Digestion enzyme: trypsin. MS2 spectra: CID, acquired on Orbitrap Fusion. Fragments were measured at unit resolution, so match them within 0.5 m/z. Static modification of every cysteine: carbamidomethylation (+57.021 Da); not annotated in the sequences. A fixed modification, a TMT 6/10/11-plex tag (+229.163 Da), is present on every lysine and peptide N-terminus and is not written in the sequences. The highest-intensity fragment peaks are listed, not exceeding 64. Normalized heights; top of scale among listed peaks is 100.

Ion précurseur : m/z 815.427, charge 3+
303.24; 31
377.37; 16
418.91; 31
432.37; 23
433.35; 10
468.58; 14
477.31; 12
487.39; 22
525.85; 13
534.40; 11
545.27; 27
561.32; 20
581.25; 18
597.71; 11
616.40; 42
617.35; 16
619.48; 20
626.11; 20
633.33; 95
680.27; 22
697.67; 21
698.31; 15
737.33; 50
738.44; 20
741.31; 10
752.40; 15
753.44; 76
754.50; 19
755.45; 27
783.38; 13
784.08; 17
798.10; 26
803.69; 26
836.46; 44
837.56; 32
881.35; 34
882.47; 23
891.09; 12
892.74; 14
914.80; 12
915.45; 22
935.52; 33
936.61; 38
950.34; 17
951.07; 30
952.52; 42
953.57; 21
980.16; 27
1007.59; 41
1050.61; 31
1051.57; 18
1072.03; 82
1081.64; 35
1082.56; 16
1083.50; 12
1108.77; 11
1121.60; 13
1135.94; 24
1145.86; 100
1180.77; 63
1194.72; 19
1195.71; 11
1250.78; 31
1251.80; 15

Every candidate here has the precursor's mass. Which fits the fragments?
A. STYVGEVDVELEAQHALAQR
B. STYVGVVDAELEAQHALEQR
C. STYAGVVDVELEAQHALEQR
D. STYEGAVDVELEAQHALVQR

The answer is STYVGVVDAELEAQHALEQR, option B. b and y ions with a match: 9 for A, 25 for B, 18 for C and 8 for D.

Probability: 0.99
Fragment matches: y2 (303.24), y3 (432.37), y4 (545.27), y5 (616.40), y6 (753.44), y6++ (377.37), y7 (881.35), y8 (952.52), y9 (1081.64), y10 (1194.72), y10++ (597.71), y13++ (755.45), b3 (581.25), b4 (680.27), b5 (737.33), b6 (836.46), b7 (935.52), b8 (1050.61), b9 (1121.60), b10 (1250.78), b10++ (626.11), b15++ (915.45), b18++ (1072.03), b19++ (1135.94), y5 isotope (617.35), b5 isotope (738.44), y6 isotope (754.50), y7 isotope (882.47), y8 isotope (953.57), b8 isotope (1051.57), y9 isotope (1082.56), y10 isotope (1195.71), b10 isotope (1251.80)